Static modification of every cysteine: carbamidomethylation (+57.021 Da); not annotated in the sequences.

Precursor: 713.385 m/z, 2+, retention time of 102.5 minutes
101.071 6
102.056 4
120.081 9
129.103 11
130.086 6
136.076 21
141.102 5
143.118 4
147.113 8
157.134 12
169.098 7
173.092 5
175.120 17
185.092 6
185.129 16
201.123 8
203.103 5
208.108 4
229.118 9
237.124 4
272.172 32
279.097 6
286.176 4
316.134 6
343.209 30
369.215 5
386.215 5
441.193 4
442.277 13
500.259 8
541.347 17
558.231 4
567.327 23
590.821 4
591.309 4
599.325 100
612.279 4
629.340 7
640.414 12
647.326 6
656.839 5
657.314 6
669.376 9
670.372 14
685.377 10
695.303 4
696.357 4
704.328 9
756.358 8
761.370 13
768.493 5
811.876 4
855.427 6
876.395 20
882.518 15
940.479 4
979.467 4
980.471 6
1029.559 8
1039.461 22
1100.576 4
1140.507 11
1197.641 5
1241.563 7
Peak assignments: 175.120 is y1, 272.172 is y2, 343.209 is y3, 442.277 is y4, 541.347 is y5, 640.414 is y6, 882.518 is y8, 1029.559 is y9, 1100.576 is y10, 1197.641 is y11, 599.325 is y11++, 656.839 is y12++, 229.118 is b2, 567.327 is y11-CH4SO++, 201.123 is a2, 141.102 is int. PA-CO, 169.098 is int. PA, 316.134 is int. PAM(+15.99), 558.231 is int. PAM(+15.99)NQ, 101.071 is immonium Q
Peptide call: LDPAM(+15.99)NQVVVAPR, 0.90
Modifications: oxidation on M5
Explained intensity: 49%
Cleavages seen: 11 of 12

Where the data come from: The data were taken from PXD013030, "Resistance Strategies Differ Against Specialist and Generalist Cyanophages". Conditions of this sample: organism: Synechococcus; treatment: cyanophage infection. For digestion, trypsin was used. Data were collected with HCD fragmentation on Q Exactive.